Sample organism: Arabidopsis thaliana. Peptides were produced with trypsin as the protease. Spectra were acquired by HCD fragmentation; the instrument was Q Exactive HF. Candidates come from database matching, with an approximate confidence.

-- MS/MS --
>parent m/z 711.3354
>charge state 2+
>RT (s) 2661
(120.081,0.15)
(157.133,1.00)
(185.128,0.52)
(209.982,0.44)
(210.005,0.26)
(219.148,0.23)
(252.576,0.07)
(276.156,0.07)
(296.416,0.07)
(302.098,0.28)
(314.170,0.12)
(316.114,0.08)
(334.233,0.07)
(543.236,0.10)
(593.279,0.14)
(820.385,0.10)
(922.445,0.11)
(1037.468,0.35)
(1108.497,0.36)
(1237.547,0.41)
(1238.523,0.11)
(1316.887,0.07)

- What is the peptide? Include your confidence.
  AIEADESLSTEEK 99%

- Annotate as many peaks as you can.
  y2 276.156
y5 593.279
y8 922.445
y9 1037.468
y10 1108.497
y11 1237.547
b2 185.128
b3 314.170
a2 157.133
int EAD 316.114

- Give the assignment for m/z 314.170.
  The peak at m/z 314.170 belongs to b3, i.e. the first 3 residues (AIE), charge 1+.

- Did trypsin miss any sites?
  None were missed.

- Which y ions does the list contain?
  y2, y5, y8, y9, y10 and y11.

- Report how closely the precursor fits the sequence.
  Computed m/z 711.3357, giving -0.5 ppm error.